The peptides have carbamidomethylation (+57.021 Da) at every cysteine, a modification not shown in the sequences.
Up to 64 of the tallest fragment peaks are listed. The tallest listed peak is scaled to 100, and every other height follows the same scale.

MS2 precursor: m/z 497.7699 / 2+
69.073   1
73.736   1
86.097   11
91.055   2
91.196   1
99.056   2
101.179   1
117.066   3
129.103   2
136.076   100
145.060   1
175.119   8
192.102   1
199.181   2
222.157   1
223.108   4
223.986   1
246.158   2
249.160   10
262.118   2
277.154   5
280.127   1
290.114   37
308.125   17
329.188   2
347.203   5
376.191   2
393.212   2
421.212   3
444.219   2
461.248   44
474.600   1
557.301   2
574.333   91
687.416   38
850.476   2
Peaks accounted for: 175.119 is y(1)+ +R, 246.158 is y(2)+ +A, 347.203 is y(3)+ +T, 461.248 is y(4)+ +N, 574.333 is y(5)+ +I, 687.416 is y(6)+ +L, 850.476 is y(7)+ +Y, 145.060 is b(2)+ +GS, 308.125 is b(3)+ +Y, 421.212 is b(4)+ +L, 329.188 is y(3)-H2O+, 444.219 is y(4)-NH3+, 557.301 is y(5)-NH3+, 290.114 is b(3)-H2O+, 117.066 is a(2)+, 280.127 is a(3)+, 393.212 is a(4)+, 249.160 is internal YL-CO, 277.154 is internal YL, 86.097 is imm L/I, 136.076 is imm Y
Peptide: GSYLINTAR
Assignment confidence: 99%
Not ruled out: none in contention
Molecular formula: C43H71N13O14; Precursor error: +0.9 ppm; Intensity explained: 94%; Neutral mass: 993.525 Da

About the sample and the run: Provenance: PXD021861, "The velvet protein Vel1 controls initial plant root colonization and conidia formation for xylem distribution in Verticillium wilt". Species sampled: Verticillium dahliae JR2. Experimental condition: strain: JR2; material: mycelium; medium: potato dextrose medium; time: 72 h growth; extract: GFP-Trap affinity pull-down. Peptides were produced with trypsin as the protease. Acquisition was done on Q Exactive HF. Charge deconvolution was applied to those fragments whose charge was readable.